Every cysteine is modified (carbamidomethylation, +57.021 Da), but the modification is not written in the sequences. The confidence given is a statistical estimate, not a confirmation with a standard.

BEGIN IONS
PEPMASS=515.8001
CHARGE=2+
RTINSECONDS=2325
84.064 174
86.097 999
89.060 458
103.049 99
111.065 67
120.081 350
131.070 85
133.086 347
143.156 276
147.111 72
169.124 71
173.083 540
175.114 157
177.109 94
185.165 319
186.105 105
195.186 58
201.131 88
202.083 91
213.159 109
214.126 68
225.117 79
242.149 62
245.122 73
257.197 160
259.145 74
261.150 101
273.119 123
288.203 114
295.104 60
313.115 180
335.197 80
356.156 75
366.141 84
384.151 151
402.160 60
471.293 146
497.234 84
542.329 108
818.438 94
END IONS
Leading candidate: LVFEAPNLK (uncertain)
Neutral mass: 1029.586 Da
Ion assignments:
L/I immonium: 86.097
F immonium: 120.081
y1: 147.111
a2: 185.165
b2: 213.159
y4: 471.293
y5: 542.329
y7: 818.438

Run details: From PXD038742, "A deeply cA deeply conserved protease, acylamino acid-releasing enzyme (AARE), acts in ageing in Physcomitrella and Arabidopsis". Experimental condition: organism: Physcomitrella patens. The peptides result from digestion with trypsin. Spectra were acquired on Q Exactive.